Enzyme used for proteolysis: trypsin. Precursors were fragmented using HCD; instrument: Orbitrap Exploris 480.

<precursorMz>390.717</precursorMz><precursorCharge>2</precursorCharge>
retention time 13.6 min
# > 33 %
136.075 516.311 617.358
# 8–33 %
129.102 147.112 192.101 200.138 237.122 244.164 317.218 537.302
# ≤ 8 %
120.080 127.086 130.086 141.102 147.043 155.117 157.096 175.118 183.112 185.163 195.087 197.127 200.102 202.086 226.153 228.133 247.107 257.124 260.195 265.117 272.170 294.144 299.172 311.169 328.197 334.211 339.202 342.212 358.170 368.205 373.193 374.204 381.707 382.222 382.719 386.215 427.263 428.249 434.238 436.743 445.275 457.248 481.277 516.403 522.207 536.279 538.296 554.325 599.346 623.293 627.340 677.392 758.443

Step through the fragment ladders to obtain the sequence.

Precursor m/z 390.717, charge 2+, neutral mass 779.419 Da.

y series, read from the C-terminus, starting from water plus a proton (19.018):
y1 147.112: +128.094 = K
y2 260.195: +113.083 = L/I
y3 317.218: +57.023 = G
y4 445.275: +128.057 = Q
y5 516.311: +71.036 = A
y6 617.358: +101.047 = T
Interval from the last y ion to the full peptide (MH+): 163.07 = Y

We match the spectrum to YTAQGLK, calculated mass 779.418 Da. The masses do not tell L from I, so that choice is not read from the ladders.

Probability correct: 0.99
Fragment annotation: y1 (147.11), y2 (260.20), y3 (317.22), y4 (445.28), y5 (516.31), y6 (617.36), b2 (265.12), y1-H2O (129.10), y1-NH3 (130.09), y4-H2O (427.26), y4-NH3 (428.25), y6-H2O (599.35), b2-H2O (247.11), a2 (237.12), p-H2O++ (381.71), int AQ (200.10), int AQG (257.12), int QGL (299.17), int TAQG (358.17), Y immonium (136.08)